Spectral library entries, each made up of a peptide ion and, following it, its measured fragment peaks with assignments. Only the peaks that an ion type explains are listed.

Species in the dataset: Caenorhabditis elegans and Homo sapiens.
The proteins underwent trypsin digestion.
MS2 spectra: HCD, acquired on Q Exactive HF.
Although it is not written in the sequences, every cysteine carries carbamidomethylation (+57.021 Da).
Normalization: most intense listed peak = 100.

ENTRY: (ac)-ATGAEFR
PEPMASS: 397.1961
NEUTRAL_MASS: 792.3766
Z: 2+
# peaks
74.06	83 imm(T)
84.04	26 imm(E-H2O)
86.06	25 a1
102.06	17 imm(E)
114.06	32 b1
120.08	53 imm(F)
158.09	28 y1-NH3
175.12	100 y1
197.09	15 b2-H2O
254.11	32 b3-H2O
305.16	19 y2-NH3
322.19	69 y2
451.23	35 y3
522.27	39 y4
579.29	68 y5
Conf.: high, 99%

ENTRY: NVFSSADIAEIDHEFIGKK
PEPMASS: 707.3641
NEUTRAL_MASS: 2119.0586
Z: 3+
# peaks
147.11	30 y1
157.13	8 int(IA-CO)
185.13	12 int(IA)
186.12	100 a2
201.12	23 int(DI-CO)
214.12	31 b2
229.12	13 int(DI)
274.10	10 int(SAD)
332.23	12 y3
361.13	10 int(SSAD)
858.49	13 y7
880.45	14 y16++
953.97	9 y17++
973.51	12 y8
1086.58	10 y9
1215.62	9 y10
1286.67	20 y11
Conf.: high, 99%

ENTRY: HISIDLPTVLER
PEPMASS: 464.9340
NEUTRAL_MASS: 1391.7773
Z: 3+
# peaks
110.07	100 imm(H)
171.11	28 int(PT-CO)
173.13	20 int(IS-CO)
175.12	73 y1
181.10	14 int(PT-H2O)
183.11	26 int(IS-H2O)
199.11	17 int(PT)
201.12	21 int(IS)
223.16	80 a2
243.13	12 int(LE)
251.15	96 b2
338.18	15 b3
357.71	32 y6++
417.24	45 y3
433.26	15 b4-H2O
451.27	12 b4
516.31	51 y4
548.28	14 b5-H2O
566.29	99 b5
617.36	69 y5
651.38	12 a6
679.38	26 b6
696.40	44 y6-H2O
714.41	46 y6
Conf.: high, 99%

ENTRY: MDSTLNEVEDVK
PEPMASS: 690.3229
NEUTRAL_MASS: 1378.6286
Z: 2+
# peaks
104.05	93 imm(M)
129.10	19 y1-H2O
130.09	17 y1-NH3
147.11	44 y1
161.09	7 int(ST-CO)
171.08	15 int(ST-H2O)
189.09	12 int(ST)
203.07	8 int(DS)
219.08	43 a2
244.09	27 int(NE)
246.18	70 y2
247.07	100 b2
316.10	17 b3-H2O
334.11	18 b3
343.16	17 int(NEV)
344.14	14 int(VED)
357.18	8 int(LNE)
361.21	33 y3
417.14	29 b4-H2O
490.25	41 y4
589.32	30 y5
718.36	19 y6
815.38	12 y7-NH3
832.40	65 y7
945.49	36 y8
1046.54	19 y9
1133.56	21 y10
1248.59	24 y11
Conf.: high, 99%